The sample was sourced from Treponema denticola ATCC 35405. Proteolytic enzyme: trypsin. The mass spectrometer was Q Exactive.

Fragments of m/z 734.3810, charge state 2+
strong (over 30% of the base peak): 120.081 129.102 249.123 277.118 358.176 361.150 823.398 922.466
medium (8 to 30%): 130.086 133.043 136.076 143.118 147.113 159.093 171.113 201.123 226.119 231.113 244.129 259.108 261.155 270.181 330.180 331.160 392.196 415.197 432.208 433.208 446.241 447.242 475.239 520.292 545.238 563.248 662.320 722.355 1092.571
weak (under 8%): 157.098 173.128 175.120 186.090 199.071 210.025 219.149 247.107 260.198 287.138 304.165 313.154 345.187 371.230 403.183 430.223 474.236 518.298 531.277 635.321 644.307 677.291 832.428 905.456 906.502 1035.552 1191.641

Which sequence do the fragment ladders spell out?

With a charge of 2+, the precursor at m/z 734.3810 amounts to 1466.747 Da as a neutral molecule.

y series, C-terminal residue first, counted from water plus a proton (19.018):
y1 147.113: +128.095 = K
y2 261.155: +114.042 = N
y3 392.196: +131.041 = M
y4 520.292: +128.096 = K
y5 635.321: +115.029 = D
y6 722.355: +87.034 = S
y7 823.398: +101.043 = T
y8 922.466: +99.068 = V
y9 1035.552: +113.086 = L/I
y10 1092.571: +57.019 = G
y11 1191.641: +99.070 = V
Difference between MH+ and the last y ion: 276.11 = a gap (could be E + F, in either order)

b fragments, read from the N-terminus, starting with one proton (1.007):
b2 277.118: +276.111 = a gap (could be E + F, in either order)
b 433.208: +156.090 = a gap (could be R, or G + V, in either order)

Reading, N- to C-terminus: [276.111]VGLVTSDKMNK (unresolved stretches are given as masses). I and L are not distinguished.

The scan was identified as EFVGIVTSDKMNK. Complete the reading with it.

Gap 276.111 -> EF (276.111)
Calculated mass 1466.744 Da; observed 1466.747 Da.

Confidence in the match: near certain
Peak labels:
120.08 imm F
129.10 y1-H2O
130.09 y1-NH3
143.12 int GI-CO
147.11 y1
157.10 int VG
171.11 int GI
173.13 int VT-CO
201.12 int VT
244.13 y2-NH3
249.12 a2
259.11 b2-H2O
261.16 y2
270.18 int VGI
277.12 b2
304.17 int FVG
331.16 int SDK
358.18 b3-H2O
371.23 int GIVT
392.20 y3
403.18 int VTSD
415.20 b4-H2O
432.21 int TSDK
433.21 b4
520.29 y4
635.32 y5
722.36 y6
823.40 y7
922.47 y8
1035.55 y9
1092.57 y10
1191.64 y11